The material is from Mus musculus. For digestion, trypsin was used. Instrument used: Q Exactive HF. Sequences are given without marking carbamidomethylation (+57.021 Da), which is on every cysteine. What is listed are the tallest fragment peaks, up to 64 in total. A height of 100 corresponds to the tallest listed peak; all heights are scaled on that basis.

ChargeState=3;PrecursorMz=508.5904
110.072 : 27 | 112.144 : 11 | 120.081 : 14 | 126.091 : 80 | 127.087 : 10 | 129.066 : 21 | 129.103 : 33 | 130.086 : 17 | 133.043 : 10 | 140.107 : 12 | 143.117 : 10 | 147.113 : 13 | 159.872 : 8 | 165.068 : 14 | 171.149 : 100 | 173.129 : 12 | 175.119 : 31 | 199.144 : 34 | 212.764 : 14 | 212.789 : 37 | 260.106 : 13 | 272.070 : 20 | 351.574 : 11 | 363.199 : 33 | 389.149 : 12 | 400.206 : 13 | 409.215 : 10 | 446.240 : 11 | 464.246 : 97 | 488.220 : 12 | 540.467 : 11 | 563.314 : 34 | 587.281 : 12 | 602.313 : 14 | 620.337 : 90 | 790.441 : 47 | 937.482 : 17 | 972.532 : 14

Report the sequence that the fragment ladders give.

The precursor ion (m/z 508.5904, charge 3+) has a neutral mass of 1522.749 Da.

y ladder, read from the C-terminal end, beginning with water plus a proton (19.018):
y1 175.119: +156.101 = R
y3 363.199: +188.080 = a gap consistent with G + M, or S + T
y4 464.246: +101.047 = T
y5 563.314: +99.068 = V
y6 620.337: +57.023 = G
y(n) 790.441: +170.104 = a gap consistent with A + V, or G + L/I
y(n) 937.482: +147.041 = M(+15.99)
Subtract the last y ion from the whole peptide (MH+): 586.27 = residues left unassigned

The b series is read from the N-terminus and starts from a proton (1.007):
b2 199.144: +198.137 = possibly V + V
b4 488.220: +289.076 = a gap consistent with C(+57.02) + E
b5 587.281: +99.061 = V

What the steps support is [198.137][289.076]VM[+15.9949][170.104]GVT[188.080]R; they leave the rest open.

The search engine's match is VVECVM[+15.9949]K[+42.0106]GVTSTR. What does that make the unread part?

198.137 Da is VV, whose residues add up to 198.137.
289.076 Da is EC[+57.0215], whose residues add up to 289.073.
170.104 Da is K[+42.0106], whose residues add up to 170.106.
188.080 Da is ST, whose residues add up to 188.080.
Total: 1522.748 Da calculated, 1522.749 Da from the precursor.

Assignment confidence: 99%
Annotated peaks: a2 = 171.149, y4 = 464.246, y6 = 620.337, imm K(ac)-NH3 = 126.091, y7 = 790.441, y5 = 563.314, b2 = 199.144, y3 = 363.199, y1 = 175.119, y8 = 937.482, internal-CV = 260.106, b5 = 587.281, b4 = 488.220, internal-VEC = 389.149, y4-H2O = 446.240, imm C(cam) = 133.043, imm K(ac) = 143.117